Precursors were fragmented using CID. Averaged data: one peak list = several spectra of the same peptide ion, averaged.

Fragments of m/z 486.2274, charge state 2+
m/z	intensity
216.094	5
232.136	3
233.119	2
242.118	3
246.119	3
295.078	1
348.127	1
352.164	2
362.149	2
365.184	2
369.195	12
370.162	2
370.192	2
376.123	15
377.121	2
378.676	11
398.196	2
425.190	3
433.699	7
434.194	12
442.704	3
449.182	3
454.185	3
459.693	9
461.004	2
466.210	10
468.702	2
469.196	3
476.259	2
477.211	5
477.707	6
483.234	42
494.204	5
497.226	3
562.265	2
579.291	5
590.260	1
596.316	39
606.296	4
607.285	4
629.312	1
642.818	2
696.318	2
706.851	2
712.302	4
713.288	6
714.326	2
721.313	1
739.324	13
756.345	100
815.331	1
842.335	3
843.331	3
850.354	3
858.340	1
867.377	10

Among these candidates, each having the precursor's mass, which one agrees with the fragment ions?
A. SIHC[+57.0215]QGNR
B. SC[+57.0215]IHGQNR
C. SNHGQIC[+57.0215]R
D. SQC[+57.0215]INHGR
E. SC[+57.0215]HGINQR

D
Matched fragment ions of the b and y series: 1 for A, 1 for B, 1 for C, 10 for D and 1 for E.

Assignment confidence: almost certain
Matched peaks: y6+ at 756.345, y4+ at 483.234, y5+ at 596.316, b3+ at 376.123, y6-NH3+ at 739.324, y3+ at 369.195, y7-NH3++ at 434.194, y6++ at 378.676, y7-NH3+ at 867.377, y4-NH3+ at 466.210, p-NH3++ at 477.707, b2+ at 216.094, y5-NH3+ at 579.291, p-H2O++ at 477.211, y7++ at 442.704, y2+ at 232.136, y4++ at 242.118, y3-NH3+ at 352.164, internal-INH at 365.184, y6-NH3++ at 370.162, y3+ M+1 at 370.192, b3+ M+1 at 377.121, a3+ at 348.127